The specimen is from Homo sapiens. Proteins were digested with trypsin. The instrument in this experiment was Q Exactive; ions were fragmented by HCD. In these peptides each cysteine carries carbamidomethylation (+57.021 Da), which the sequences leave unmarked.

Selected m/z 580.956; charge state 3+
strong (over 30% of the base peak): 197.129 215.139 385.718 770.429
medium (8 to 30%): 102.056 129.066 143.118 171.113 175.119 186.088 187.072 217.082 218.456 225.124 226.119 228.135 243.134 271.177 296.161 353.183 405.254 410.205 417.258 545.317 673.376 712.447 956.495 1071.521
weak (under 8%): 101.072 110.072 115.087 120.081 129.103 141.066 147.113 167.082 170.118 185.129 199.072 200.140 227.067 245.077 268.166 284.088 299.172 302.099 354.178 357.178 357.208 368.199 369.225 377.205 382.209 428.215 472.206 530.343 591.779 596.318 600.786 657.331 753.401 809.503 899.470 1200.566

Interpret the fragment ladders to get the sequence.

For precursor m/z 580.956 and charge 3+: neutral mass 1739.846 Da.

The y-ion series, read from the C-terminus, with a start of 19.018 (water plus a proton):
y1 175.119: +156.101 = R
y(n) 417.258: +242.139 = a gap consistent with E + L/I, or K + N
y(n) 545.317: +128.059 = Q
y(n) 673.376: +128.059 = Q
y(n) 770.429: +97.053 = P
y(n) 899.470: +129.041 = E
y(n) 956.495: +57.025 = G
y(n) 1071.521: +115.026 = D
y(n) 1200.566: +129.045 = E
Spacing between the final y ion and MH+: 540.29 = a gap, not read here

Start at 1.007 (a proton) and follow the b series from the N-terminus:
b2 243.134: +242.127 = a gap consistent with E + L/I, or K + N
b(n) 428.215: +185.081 = a gap consistent with A + N, or G + Q

Given the precursor mass, the b ion at 428.215 and the y ion at 1200.566 break bonds that are 113.08 apart: L/I

Result: {242.127}{185.081}LEDGEPQQ{242.139}R, incomplete where a mass is shown. Each L may be isoleucine.

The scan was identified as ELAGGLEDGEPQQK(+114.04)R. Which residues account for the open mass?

EL accounts for the 242.127 gap (calc. 242.127).
AGG accounts for the 185.081 gap (calc. 185.080).
K(+114.04) accounts for the 242.139 gap (calc. 242.138).
Total: 1739.844 Da calculated, 1739.846 Da from the precursor.

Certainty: very high
Fragment matches: 175.119: y(1), 417.258: y(2), 545.317: y(3), 673.376: y(4), 770.429: y(5), 385.718: y(5)^2+, 899.470: y(6), 956.495: y(7), 1071.521: y(8), 1200.566: y(9), 600.786: y(9)^2+, 657.331: y(10)^2+, 243.134: b(2), 428.215: b(5), 753.401: y(5)-NH3, 377.205: y(5)-NH3^2+, 591.779: y(9)-H2O^2+, 225.124: b(2)-H2O, 296.161: b(3)-H2O, 353.183: b(4)-H2O, 410.205: b(5)-H2O, 102.056: a(1), 215.139: a(2), 129.066: internal AG, 143.118: internal GL-CO, 171.113: internal GL, 185.129: internal LA, 186.088: internal AGG, 187.072: internal GE, 217.082: internal ED-CO, 226.119: internal PQ, 227.067: internal ED-H2O, 228.135: internal GGL, 245.077: internal ED, 284.088: internal EDG-H2O, 299.172: internal LAGG, 302.099: internal EDG, 354.178: internal PQQ, 357.178: internal GGLE, 596.318: internal PQQK(+114.04), 101.072: imm. Q